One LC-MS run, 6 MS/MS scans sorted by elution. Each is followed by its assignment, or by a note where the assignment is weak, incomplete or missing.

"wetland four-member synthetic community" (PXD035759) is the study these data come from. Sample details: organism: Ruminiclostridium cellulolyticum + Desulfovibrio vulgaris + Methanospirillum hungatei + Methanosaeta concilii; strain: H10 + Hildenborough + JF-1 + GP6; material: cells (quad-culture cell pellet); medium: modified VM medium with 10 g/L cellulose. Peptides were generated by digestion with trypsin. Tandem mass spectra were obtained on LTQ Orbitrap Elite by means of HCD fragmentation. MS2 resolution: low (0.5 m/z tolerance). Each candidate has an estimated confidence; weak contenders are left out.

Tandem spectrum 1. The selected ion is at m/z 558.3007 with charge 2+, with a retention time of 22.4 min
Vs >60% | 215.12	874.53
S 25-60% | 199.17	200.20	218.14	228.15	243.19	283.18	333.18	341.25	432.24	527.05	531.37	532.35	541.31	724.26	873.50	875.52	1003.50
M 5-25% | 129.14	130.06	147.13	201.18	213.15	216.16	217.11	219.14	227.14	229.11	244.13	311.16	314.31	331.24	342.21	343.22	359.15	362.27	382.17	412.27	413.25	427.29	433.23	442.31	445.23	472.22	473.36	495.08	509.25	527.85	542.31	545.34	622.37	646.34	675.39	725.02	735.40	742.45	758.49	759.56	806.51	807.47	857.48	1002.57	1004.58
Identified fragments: y1 +K 147.13, y2 +A 218.14, y3 +D 333.18, y4 +V 432.24, y5 +V 531.37, y7 +NI 758.49, y8 +D 873.50, y9 +E 1002.57, b2 +IE 243.19, b4 +DN 472.22, y1-H2O 129.14, a2 215.12
Proposed peptide: IEDNIVVDAK
Confidence: firm
PTMs: none; Matched intensity: 28%; Cleavages seen: 9 of 9; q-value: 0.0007; From protein: FeS cluster assembly scaffold protein NifU (Ccel_1931, B8I3D6); Organism: Ruminiclostridium cellulolyticum

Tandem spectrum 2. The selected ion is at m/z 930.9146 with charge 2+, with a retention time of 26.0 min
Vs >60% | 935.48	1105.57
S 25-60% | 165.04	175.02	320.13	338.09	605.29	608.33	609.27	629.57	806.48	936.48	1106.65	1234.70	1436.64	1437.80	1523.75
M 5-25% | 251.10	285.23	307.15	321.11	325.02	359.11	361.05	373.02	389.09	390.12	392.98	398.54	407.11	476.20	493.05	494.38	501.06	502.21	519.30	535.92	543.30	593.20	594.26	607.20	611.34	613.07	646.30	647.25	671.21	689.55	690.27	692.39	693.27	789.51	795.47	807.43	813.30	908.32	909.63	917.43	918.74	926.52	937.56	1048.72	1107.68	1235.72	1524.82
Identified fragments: no ion series assigned
Proposed peptide: unknown

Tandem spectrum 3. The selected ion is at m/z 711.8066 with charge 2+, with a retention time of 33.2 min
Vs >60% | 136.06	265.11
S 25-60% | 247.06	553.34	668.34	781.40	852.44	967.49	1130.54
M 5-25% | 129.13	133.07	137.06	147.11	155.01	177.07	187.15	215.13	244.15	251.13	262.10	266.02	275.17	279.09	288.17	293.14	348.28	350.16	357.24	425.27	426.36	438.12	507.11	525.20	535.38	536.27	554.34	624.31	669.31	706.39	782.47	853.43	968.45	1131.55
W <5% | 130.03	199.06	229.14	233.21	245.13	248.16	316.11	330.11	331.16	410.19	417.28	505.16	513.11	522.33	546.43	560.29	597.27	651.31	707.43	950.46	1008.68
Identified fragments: y1 +K 147.11, y2 +D 262.10, y3 +Y 425.27, y4 +Q 553.34, y5 +D 668.34, y6 +L 781.40, y7 +A 852.44, y8 +D 967.49, y9 +Y 1130.54, b2 +EY 293.14, y1-H2O 129.13, y2-H2O 244.15, y4-H2O 535.38, y4-NH3 536.27, y5-NH3 651.31, y8-NH3 950.46, b2-H2O 275.17, b3-H2O 438.12, b5-H2O 624.31, a2 265.11, imm. Y 136.06, y3 13C 426.36, y4 13C 554.34, y5 13C 669.31, y6 13C 782.47, y7 13C 853.43, y8 13C 968.45, y9 13C 1131.55
Proposed peptide: EYYDALDQYDK
Confidence: firm
PTMs: none; Matched intensity: 71%; Cleavages seen: 9 of 10; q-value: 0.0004; From protein: Extracellular solute-binding protein family 1 (Ccel_0150, B8I4I4); Organism: Ruminiclostridium cellulolyticum

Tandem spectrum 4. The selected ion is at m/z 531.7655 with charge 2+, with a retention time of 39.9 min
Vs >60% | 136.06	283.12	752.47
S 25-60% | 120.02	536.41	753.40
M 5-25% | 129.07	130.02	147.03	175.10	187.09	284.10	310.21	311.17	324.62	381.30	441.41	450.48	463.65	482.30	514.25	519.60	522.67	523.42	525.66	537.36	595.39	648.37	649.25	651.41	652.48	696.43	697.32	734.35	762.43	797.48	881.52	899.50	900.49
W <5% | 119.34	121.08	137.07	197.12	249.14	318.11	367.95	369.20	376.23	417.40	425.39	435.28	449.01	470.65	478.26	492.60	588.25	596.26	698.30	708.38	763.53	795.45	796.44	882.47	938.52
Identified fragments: y1 +R 175.10, y3 +FL 435.28, y4 +T 536.41, y5 +D 651.41, y6 +T 752.47, y7 +F 899.50, b2 +YF 311.17, y3-H2O 417.40, y6-H2O 734.35, y7-H2O 881.52, y7-H2O++ 441.41, a2 283.12, parent-H2O++ 522.67, imm. F 120.02, y4 13C 537.36, y5 13C 652.48, y6 13C 753.40
Proposed peptide: YFTDTFLR
Confidence: firm
PTMs: none; Matched intensity: 52%; Cleavages seen: 6 of 7; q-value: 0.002; From protein: cellulase (Ccel_1648, B8I2K6); Organism: Ruminiclostridium cellulolyticum

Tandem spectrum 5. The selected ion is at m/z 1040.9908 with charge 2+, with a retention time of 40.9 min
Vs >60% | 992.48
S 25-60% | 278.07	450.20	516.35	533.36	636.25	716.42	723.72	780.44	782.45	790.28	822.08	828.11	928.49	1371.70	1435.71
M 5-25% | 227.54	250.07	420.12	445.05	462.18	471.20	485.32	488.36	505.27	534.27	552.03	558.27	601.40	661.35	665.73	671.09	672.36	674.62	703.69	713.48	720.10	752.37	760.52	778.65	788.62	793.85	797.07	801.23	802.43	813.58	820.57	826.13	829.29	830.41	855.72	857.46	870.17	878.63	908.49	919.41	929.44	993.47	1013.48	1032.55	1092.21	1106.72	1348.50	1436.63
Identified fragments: y4 450.20, y5 +W 636.25, y7 +GS 780.44, y9 +PD 992.48, y13 1435.71, b4 420.12, b5 +L 533.36, b5-NH3 516.35, b7-NH3 716.42, a3 278.07, a5 505.27, b5 13C 534.27, y9 13C 993.47, y13 13C 1436.63
Proposed peptide: AAYNLLSNQNPDGSWGM[Oxidation]VK
Confidence: firm
PTMs: oxidation on M17; Matched intensity: 34%; Cleavages seen: 7 of 18; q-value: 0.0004; From protein: Kelch repeat-containing protein (Ccel_1097, B8HZV6); Organism: Ruminiclostridium cellulolyticum

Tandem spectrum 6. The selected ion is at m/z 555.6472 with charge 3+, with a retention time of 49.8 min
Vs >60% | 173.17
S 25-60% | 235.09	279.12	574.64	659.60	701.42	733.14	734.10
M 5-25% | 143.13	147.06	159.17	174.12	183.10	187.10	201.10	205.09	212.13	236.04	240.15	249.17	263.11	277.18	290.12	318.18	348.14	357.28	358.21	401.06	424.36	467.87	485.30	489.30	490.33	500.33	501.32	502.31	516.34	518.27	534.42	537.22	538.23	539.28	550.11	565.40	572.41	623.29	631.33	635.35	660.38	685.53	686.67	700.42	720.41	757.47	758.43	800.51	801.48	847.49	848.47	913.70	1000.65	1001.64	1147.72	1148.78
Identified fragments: y1 +K 147.06, y3 +PI 357.28, y4 +K 485.30, y5 +S 572.41, y6 +L 685.53, y7 +D 800.51, y7++ 401.06, y8 +L 913.70, y9 +S 1000.65, y10 +F 1147.72, y10++ 574.64, y11++ +I 631.33, y12++ +G 659.60, y13++ +M[Oxidation] 733.14, y13+++ 489.30, b2 +SI 201.10, b3 +M[Oxidation] 348.14, b5 +GI 518.27, y10-H2O++ 565.40, b2-H2O 183.10, b5-H2O 500.33, b8-H2O 847.49, b8-H2O++ 424.36, a2 173.17, y9 13C 1001.64, y10 13C 1148.78
Proposed peptide: SIM[Oxidation]GIFSLDLSKPIK
Confidence: firm
PTMs: oxidation on M3; Matched intensity: 46%; Cleavages seen: 12 of 14; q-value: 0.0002; From protein: HPrNtr domain-containing protein (Ccel_2245, B8I4T2); Organism: Ruminiclostridium cellulolyticum